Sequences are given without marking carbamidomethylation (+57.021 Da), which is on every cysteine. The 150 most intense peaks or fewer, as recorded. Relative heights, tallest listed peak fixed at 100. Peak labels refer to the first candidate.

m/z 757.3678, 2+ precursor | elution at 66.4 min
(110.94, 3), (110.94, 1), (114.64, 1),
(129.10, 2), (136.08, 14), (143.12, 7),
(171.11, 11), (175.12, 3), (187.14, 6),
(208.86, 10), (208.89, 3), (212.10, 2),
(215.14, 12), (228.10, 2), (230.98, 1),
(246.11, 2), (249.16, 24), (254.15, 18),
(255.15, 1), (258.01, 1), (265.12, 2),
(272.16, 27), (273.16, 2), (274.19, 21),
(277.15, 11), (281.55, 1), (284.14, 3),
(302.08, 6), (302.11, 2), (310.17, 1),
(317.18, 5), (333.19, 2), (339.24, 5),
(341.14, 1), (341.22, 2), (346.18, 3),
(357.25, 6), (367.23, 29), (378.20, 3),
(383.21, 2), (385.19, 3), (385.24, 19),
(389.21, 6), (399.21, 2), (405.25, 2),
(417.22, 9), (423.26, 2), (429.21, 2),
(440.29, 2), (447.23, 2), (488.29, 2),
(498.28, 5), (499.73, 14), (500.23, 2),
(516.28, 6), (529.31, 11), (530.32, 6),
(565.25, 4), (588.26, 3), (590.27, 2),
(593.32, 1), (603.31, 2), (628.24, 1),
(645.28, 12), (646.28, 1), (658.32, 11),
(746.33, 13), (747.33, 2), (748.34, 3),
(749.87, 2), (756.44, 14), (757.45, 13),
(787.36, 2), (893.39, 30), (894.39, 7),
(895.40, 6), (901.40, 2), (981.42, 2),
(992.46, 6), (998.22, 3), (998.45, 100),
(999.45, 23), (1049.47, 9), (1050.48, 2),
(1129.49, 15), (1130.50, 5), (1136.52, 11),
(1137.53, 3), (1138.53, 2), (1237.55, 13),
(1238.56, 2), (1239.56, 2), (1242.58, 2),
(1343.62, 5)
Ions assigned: a2 = 143.12 | b2 = 171.11 | y1 = 175.12 | int. TL-CO = 187.14 | int. PN = 212.10 | int. TL = 215.14 | b3-H2O = 254.15 | b3-H2O isotope = 255.15 | b3 = 272.16 | b3 isotope = 273.16 | y2 = 274.19 | int. PNE = 341.14 | int. TLM = 346.18 | a4 = 357.25 | b4-H2O = 367.23 | b4 = 385.24 | y3 = 389.21 | a5 = 488.29 | b5-H2O = 498.28 | y9++ = 499.73 | y9++ isotope = 500.23 | b5 = 516.28 | y10++ = 565.25 | y6 = 658.32 | y7 = 787.36 | y8 = 901.40 | y9-NH3 = 981.42 | y9 = 998.45 | y9 isotope = 999.45 | y10 = 1129.49 | y10 isotope = 1130.50 | y11 = 1242.58 | y12 = 1343.62
Match: AVTLMPNEGPDDVR (confidence 0.99)
Modified residues: none
Theoretical neutral mass: 1512.7242 Da
Explained intensity: 54%
Backbone bonds with an ion: 10 of 13
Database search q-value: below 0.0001
Neutral mass: 1512.721 Da

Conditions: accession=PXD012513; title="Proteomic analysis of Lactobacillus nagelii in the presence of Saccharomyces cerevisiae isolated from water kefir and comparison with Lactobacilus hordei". Proteins were cut into peptides with trypsin. Mass spectrometer Q Exactive HF, fragmentation HCD.